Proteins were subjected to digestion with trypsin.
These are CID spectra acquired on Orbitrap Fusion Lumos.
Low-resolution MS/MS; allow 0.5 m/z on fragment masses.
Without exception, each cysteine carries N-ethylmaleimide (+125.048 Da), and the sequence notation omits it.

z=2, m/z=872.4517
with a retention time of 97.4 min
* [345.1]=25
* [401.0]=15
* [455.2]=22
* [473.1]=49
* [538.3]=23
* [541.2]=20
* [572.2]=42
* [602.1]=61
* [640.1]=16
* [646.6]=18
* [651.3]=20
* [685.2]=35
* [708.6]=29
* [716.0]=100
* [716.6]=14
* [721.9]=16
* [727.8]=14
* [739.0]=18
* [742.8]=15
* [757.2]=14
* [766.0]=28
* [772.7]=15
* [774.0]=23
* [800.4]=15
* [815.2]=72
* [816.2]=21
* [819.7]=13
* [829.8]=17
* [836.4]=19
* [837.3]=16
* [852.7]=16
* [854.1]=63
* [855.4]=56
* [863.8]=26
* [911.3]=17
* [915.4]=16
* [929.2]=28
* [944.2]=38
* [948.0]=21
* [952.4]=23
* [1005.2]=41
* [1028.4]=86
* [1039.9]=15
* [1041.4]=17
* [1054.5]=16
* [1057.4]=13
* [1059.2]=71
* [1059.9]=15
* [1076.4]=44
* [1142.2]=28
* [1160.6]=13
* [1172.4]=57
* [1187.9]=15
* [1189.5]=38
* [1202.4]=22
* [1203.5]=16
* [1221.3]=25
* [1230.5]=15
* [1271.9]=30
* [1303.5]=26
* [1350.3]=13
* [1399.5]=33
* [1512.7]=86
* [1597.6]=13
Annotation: 345.1 y3, 455.2 y4-H2O, 473.1 y4, 572.2 b5, 602.1 y5, 685.2 b6, 716.0 y6, 800.4 b7, 815.2 y7, 816.2 y7 13C, 911.3 b8-H2O, 929.2 b8, 944.2 y8, 1028.4 b9, 1041.4 y9-H2O, 1059.2 y9, 1142.2 b10, 1172.4 y10, 1303.5 y11, 1399.5 b12, 1512.7 b13
First choice: IVDLMLDEVNEQIGR
Assignment confidence: 99%
Alternatives: none in contention
Mods: none; Formula: C74H126N20O26S; Theoretical neutral mass: 1742.8873 Da; Precursor error: +0.9 ppm; Backbone bonds with an ion: 10 of 14; Precursor neutral mass: 1742.889 Da